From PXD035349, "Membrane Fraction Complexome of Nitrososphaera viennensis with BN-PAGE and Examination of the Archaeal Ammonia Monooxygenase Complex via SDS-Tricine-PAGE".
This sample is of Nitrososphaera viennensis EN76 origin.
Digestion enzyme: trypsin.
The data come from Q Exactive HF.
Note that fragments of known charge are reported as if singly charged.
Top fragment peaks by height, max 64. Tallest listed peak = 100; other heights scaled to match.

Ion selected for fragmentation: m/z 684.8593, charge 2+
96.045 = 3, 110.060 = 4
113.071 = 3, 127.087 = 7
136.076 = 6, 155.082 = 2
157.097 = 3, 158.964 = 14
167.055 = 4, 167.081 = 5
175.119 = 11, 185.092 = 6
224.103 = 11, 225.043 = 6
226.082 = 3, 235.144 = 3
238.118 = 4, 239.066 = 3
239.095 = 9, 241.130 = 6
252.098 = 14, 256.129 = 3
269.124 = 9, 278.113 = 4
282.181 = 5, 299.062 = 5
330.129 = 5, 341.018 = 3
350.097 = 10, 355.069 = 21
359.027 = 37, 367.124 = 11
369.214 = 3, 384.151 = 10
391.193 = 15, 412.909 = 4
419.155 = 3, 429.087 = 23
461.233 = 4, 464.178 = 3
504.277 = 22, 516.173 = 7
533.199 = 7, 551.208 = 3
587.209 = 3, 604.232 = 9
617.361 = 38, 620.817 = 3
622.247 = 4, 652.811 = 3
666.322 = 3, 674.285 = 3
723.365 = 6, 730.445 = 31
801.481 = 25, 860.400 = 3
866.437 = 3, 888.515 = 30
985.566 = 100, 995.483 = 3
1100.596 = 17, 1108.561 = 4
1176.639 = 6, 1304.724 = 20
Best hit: (+26.02)-QNDPSAIILSER
Est. probability: 80%
Other candidates: none of these - 20%
Precursor neutral mass: 1367.704 Da
Peak identities:
175.119  y1
391.193  y3
504.277  y4
617.361  y5
730.445  y6
801.481  y7
888.515  y8
985.566  y9
1100.596  y10
155.082  b1
269.124  b2
384.151  b3
252.098  b2-NH3
367.124  b3-NH3
464.178  b4-NH3
551.208  b5-NH3
622.247  b6-NH3
127.087  a1
241.130  a2
157.097  internal PS-CO
167.081  internal PS-H2O
185.092  internal PS
238.118  internal PSA-H2O
256.129  internal PSA
369.214  internal PSAI